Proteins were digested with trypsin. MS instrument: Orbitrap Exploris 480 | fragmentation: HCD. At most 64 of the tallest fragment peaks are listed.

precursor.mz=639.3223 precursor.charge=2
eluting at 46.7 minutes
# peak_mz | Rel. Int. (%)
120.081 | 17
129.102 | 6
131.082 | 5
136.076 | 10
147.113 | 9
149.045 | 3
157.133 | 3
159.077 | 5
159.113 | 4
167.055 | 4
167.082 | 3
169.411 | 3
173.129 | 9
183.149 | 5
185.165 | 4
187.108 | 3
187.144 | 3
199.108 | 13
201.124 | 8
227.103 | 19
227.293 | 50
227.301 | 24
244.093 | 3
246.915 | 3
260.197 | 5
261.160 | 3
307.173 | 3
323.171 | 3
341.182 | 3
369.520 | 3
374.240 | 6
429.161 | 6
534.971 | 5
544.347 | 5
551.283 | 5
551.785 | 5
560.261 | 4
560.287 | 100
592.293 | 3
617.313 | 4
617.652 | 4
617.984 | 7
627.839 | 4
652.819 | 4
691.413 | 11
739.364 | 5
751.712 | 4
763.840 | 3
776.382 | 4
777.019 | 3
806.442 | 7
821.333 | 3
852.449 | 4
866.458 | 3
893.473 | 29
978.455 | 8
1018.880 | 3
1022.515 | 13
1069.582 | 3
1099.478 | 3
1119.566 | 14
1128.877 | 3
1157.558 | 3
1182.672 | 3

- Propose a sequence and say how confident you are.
  1. ASPESDFGINLK, probability 99%

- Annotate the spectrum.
  m/z 147.113: y1
m/z 260.197: y2
m/z 374.240: y3
m/z 544.347: y5
m/z 691.413: y6
m/z 806.442: y7
m/z 893.473: y8
m/z 1022.515: y9
m/z 1119.566: y10
m/z 560.287: y10++
m/z 159.077: b2
m/z 129.102: y1-H2O
m/z 551.283: y10-H2O++
m/z 131.082: a2
m/z 199.108: internal PE-CO
m/z 227.103: internal PE
m/z 429.161: internal PESD
m/z 120.081: imm. F
m/z 551.785: y10-H2O++ isotope

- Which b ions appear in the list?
  b2.

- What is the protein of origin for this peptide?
  Neuroblast differentiation-associated protein AHNAK (AHNAK, Q09666), residues 5551 to 5562.

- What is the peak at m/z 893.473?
  The signal at m/z 893.473 corresponds to y8, namely the last 8 residues (SDFGINLK), charge 1+.